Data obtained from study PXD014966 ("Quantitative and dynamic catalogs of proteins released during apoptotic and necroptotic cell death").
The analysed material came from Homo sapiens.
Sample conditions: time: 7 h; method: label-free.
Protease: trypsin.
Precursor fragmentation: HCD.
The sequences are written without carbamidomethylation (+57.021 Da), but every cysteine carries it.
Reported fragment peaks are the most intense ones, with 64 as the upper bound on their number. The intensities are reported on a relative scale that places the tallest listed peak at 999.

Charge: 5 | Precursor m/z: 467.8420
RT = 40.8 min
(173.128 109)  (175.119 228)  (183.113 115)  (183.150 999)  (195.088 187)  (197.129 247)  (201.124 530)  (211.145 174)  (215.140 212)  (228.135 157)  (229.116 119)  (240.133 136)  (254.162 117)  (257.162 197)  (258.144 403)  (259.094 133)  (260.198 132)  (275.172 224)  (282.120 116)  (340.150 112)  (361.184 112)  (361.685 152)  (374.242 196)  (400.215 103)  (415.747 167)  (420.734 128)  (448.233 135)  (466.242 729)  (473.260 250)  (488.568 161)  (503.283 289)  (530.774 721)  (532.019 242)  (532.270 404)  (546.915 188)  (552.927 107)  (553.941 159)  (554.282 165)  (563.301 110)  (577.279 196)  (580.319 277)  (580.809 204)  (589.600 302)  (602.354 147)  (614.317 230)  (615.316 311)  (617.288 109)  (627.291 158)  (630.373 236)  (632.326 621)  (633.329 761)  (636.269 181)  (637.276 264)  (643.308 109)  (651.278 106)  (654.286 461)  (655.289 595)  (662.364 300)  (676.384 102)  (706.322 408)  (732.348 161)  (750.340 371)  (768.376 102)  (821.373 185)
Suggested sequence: no peptide assigned